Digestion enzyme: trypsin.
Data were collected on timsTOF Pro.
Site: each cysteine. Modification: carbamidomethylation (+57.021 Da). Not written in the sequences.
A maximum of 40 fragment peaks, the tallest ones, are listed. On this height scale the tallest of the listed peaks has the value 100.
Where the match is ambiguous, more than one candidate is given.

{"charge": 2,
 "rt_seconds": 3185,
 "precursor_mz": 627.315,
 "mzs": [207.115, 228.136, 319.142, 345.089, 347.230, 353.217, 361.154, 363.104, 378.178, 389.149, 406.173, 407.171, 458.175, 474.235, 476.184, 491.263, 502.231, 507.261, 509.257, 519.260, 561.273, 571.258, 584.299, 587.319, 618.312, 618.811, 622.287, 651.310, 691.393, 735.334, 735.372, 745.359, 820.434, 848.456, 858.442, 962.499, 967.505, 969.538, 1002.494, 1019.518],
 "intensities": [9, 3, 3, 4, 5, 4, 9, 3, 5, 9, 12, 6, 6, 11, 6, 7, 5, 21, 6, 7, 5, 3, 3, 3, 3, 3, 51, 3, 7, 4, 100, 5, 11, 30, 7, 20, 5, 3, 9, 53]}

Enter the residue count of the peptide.
Residues: 11.

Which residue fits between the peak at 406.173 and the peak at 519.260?
Measured gap 113.087 versus residue mass 113.084: a match to leucine or isoleucine (L/I).

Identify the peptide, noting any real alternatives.
SFGNILDCSIK, probability 99%

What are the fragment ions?
y3 +SIK 347.230
y4 +C 507.261
y5 +D 622.287
y6 +L 735.372
y7 +I 848.456
y8 +N 962.499
y9 +G 1019.518
b4 406.173
b5 +I 519.260
y9-NH3 1002.494
b4-NH3 389.149
b5-NH3 502.231
a2 207.115
a4 378.178
a5 491.263
p-H2O++ 618.312
int(NI) 228.136
int(FGN) 319.142
int(CSI) 361.154
int(LDCS) 476.184
p-H2O++ 13C 618.811

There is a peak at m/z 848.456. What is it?
The peak at m/z 848.456 belongs to y7, i.e. the last 7 residues (ILDCSIK), charge 1+.

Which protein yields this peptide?
Uncharacterized protein (EDS130_LOCUS9223, A0A813YUR3, Adineta ricciae), residues 413 to 423; number of other genes with the same peptide: 12.

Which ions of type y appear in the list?
y3, y4, y5, y6, y7, y8 and y9.

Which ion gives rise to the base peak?
The ion at m/z 735.372 is y6, corresponding to the last 6 residues (LDCSIK), charge 1+.